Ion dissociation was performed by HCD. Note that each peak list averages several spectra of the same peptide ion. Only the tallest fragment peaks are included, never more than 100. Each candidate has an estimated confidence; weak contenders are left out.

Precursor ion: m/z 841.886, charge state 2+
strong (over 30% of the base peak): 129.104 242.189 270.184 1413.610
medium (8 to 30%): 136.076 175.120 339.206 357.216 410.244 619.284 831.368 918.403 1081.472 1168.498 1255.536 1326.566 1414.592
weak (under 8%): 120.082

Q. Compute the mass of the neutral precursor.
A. Mass (neutral) 1681.757 Da, computed as (m/z − 1.00728) × 2.

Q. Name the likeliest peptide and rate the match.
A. (cam)-VLSASSYSPDEWER - very high

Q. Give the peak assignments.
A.
mz,ion
129.104,a1
136.076,imm. Y
175.120,y1
242.189,a2
270.184,b2
339.206,b3-H2O
357.216,b3
410.244,b4-H2O
619.284,y4
831.368,y6
918.403,y7
1081.472,y8
1168.498,y9
1255.536,y10
1326.566,y11
1413.610,y12
1414.592,y12 M+1

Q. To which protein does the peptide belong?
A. Signal transduction protein PmrD (pmrD, P37590), residues 66 to 79.

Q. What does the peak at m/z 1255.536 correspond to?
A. At m/z 1255.536: y10, corresponding to the last 10 residues (SSYSPDEWER), charge 1+.

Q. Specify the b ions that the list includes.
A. b2 and b3.

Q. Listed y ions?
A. y1, y4, y6, y7, y8, y9, y10, y11 and y12.